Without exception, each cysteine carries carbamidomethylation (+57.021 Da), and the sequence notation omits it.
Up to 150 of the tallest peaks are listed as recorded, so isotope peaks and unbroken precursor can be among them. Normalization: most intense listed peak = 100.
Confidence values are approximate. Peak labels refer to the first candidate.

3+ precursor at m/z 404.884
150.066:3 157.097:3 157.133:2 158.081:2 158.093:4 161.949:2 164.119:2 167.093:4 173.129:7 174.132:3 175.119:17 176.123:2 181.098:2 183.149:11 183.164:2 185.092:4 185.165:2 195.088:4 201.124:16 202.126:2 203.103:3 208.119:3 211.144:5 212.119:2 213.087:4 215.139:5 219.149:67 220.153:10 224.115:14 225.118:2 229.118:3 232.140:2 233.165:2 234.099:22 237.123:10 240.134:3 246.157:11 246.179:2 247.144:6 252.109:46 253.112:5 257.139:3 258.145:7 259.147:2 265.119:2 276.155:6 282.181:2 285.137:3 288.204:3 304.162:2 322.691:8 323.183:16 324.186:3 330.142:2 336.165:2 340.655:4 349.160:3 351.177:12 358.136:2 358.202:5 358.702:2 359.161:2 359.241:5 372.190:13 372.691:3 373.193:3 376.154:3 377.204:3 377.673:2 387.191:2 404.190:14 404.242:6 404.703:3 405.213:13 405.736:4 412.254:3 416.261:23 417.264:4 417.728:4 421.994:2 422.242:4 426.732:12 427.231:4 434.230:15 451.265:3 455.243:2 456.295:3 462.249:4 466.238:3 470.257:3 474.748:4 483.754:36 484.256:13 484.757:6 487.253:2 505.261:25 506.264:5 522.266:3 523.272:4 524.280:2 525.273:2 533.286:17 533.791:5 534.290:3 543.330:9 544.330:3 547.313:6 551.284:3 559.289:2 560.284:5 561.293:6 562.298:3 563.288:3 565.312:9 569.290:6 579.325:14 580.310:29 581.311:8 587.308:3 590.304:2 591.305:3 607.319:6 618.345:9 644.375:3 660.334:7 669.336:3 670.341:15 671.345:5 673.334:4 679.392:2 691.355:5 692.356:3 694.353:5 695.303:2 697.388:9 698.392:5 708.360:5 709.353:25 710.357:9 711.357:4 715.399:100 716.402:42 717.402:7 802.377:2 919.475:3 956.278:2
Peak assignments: y7 at 715.399, a2 at 219.149, internal-GGH at 252.109, y7 isotope at 716.402, y10++ at 483.754, y5 at 505.261, y11++ at 533.286, y10++ isotope at 484.256, internal-VGGH at 351.177, y8++ at 426.732, a2 isotope at 220.153, y6 at 618.345, y7-H2O at 697.388, y7 2nd isotope at 717.402, y2-H2O at 258.145, b2 at 247.144, y10++ 2nd isotope at 484.757, internal-PIAGTE at 569.290, y2 at 276.155, y11++ isotope at 533.791, y7-H2O isotope at 698.392, y7++ at 358.202, internal-GGH isotope at 253.112, y5 isotope at 506.264, y8-H2O++ at 417.728, y8++ isotope at 427.231, y10-H2O++ at 474.748, y3 at 377.204, y11++ 2nd isotope at 534.290, internal-GGHP at 349.160, b10-H2O at 919.475, y9++ at 455.243, y7++ isotope at 358.702, b3 at 304.162, y2-H2O isotope at 259.147, internal-PIA at 282.181, y5-H2O at 487.253
Best candidate: FVGGHPIAGTEK (99%)
Mods: none
Formula: C55H85N15O16
Calculated mass: 1211.6299 Da
Explained intensity: 45%
Bonds covered: 9 of 11
Source protein: prephenate dehydrogenase (tyrA, O67636)
Precursor neutral mass: 1211.630 Da
Residues whose order the peaks leave open: A8-G9, E11-K12

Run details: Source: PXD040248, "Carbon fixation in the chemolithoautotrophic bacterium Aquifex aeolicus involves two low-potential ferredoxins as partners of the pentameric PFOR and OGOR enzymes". Species sampled: Aquifex aeolicus. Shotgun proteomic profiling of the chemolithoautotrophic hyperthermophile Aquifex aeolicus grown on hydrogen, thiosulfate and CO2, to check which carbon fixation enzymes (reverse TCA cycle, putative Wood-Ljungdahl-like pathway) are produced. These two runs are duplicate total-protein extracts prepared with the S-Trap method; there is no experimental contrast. Experimental condition: strain: VF5; material: cells; medium: SME mineral medium with thiosulfate under H2/CO2; time: late exponential phase; extract: total protein extract (5% SDS), S-Trap digestion. The sample was digested using trypsin. Setup: Q Exactive, HCD.